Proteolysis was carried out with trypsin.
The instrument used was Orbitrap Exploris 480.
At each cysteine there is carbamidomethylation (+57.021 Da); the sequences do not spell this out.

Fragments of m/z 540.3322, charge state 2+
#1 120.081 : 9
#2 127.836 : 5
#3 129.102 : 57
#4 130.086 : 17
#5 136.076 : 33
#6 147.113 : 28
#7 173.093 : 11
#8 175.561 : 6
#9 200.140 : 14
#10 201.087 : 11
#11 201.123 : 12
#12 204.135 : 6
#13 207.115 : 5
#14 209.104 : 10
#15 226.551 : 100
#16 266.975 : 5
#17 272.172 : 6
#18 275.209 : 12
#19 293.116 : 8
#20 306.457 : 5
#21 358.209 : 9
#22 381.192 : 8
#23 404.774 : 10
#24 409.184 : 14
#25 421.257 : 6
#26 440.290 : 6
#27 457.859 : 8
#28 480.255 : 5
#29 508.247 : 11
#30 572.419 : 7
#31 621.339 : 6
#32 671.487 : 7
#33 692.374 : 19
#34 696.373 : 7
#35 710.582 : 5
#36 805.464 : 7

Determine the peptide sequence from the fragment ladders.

The precursor ion (m/z 540.3322, charge 2+) has a neutral mass of 1078.650 Da.

For the y series, read from the C-terminus and start from water plus a proton (19.018):
y1 147.113: +128.095 = K
y2 275.209: +128.096 = K
y? 572.419: +297.210 = a gap that this step does not resolve
y? 671.487: +99.068 = V
Step from the final y ion to the whole peptide (MH+): 408.17 = a gap that this step does not resolve

Beginning at a proton (1.007), read the b ions from the N-terminus:
b2 201.087: +200.080 = tentatively A + E, order unknown
b4 409.184: +208.097 = tentatively A + H, order unknown
b5 508.247: +99.063 = V
b6 621.339: +113.092 = L/I
b7 692.374: +71.035 = A
b8 805.464: +113.090 = L/I
Last b -> MH+ - H2O (whole peptide): 256.18 = possibly K + K

So far the sequence reads <gap 200.080><gap 208.097>VLALKK, with masses in place of the unread parts. L is written for L/I.

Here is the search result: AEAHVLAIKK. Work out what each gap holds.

AE weighs 200.080, for the gap of 200.080.
AH weighs 208.096, for the gap of 208.097.
Whole peptide: calculated 1078.650 Da, measured 1078.650.

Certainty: confident
Explained peaks: y1+ = 147.113 | y2+ = 275.209 | y5+ = 572.419 | y6+ = 671.487 | y7++ = 404.774 | y8++ = 440.290 | b2+ = 201.087 | b4+ = 409.184 | b5+ = 508.247 | b6+ = 621.339 | b7+ = 692.374 | b8+ = 805.464 | y1-H2O+ = 129.102 | y1-NH3+ = 130.086 | a2+ = 173.093 | a5+ = 480.255 | AHVL internal = 421.257